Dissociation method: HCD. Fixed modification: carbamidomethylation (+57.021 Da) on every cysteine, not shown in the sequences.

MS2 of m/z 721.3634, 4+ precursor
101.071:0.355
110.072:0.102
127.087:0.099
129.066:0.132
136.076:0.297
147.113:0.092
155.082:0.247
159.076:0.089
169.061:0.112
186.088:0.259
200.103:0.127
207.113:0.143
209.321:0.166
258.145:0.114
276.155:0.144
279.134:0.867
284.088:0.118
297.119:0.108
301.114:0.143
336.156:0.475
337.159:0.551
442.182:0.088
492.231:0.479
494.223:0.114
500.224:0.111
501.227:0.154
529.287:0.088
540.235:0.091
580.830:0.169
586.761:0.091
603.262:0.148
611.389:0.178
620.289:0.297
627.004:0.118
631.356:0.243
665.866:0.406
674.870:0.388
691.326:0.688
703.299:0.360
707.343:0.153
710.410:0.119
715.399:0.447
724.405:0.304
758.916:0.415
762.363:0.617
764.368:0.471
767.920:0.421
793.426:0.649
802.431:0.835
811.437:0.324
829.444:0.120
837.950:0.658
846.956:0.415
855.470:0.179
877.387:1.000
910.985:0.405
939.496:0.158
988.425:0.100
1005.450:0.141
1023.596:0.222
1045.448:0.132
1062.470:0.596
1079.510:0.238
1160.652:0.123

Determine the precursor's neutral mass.
It is 2881.424 Da, since (m/z − 1.00728) × 4 gives that value.

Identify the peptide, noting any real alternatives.
ILRLDQGNLHTSVSSAQGQDAAQSEEK
Confidence: secure
Lower-ranked matches: none in contention

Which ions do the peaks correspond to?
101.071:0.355 [Imm-Q]
110.072:0.102 [Imm-H]
127.087:0.099 [?]
129.066:0.132 [?]
136.076:0.297 [?]
147.113:0.092 [y1]
155.082:0.247 [?]
159.076:0.089 [internal SA]
169.061:0.112 [?]
186.088:0.259 [internal QG]
200.103:0.127 [internal AQ]
207.113:0.143 [?]
209.321:0.166 [?]
258.145:0.114 [y2-H2O]
276.155:0.144 [y2]
279.134:0.867 [?]
284.088:0.118 [?]
297.119:0.108 [?]
301.114:0.143 [internal DQG]
336.156:0.475 [?]
337.159:0.551 [y6-H2O²⁺]
442.182:0.088 [?]
492.231:0.479 [y4]
494.223:0.114 [y9-H2O²⁺]
500.224:0.111 [?]
501.227:0.154 [?]
529.287:0.088 [?]
540.235:0.091 [?]
580.830:0.169 [b10²⁺]
586.761:0.091 [y11-H2O²⁺]
603.262:0.148 [y5-NH3]
611.389:0.178 [b5]
620.289:0.297 [y5]
627.004:0.118 [?]
631.356:0.243 [b11²⁺]
665.866:0.406 [b12-H2O²⁺]
674.870:0.388 [b12²⁺]
691.326:0.688 [y6]
703.299:0.360 [?]
707.343:0.153 [?]
710.410:0.119 [?]
715.399:0.447 [b13-H2O²⁺]
724.405:0.304 [b13²⁺]
758.916:0.415 [b14-H2O²⁺]
762.363:0.617 [y7]
764.368:0.471 [?]
767.920:0.421 [b14²⁺]
793.426:0.649 [?]
802.431:0.835 [b15-H2O²⁺]
811.437:0.324 [b15²⁺]
829.444:0.120 [?]
837.950:0.658 [b16-H2O²⁺]
846.956:0.415 [b16²⁺]
855.470:0.179 [?]
877.387:1.000 [y8]
910.985:0.405 [b17²⁺]
939.496:0.158 [b18²⁺]
988.425:0.100 [y9-NH3]
1005.450:0.141 [y9]
1023.596:0.222 [b9]
1045.448:0.132 [y10-NH3]
1062.470:0.596 [y10]
1079.510:0.238 [?]
1160.652:0.123 [b10]

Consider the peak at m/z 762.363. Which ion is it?
It is y7 at m/z 762.363: the last 7 residues (AAQSEEK), charge 1+.

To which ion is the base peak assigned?
The peak at m/z 877.387 is the ion y8, which here means the last 8 residues (DAAQSEEK), charge 1+.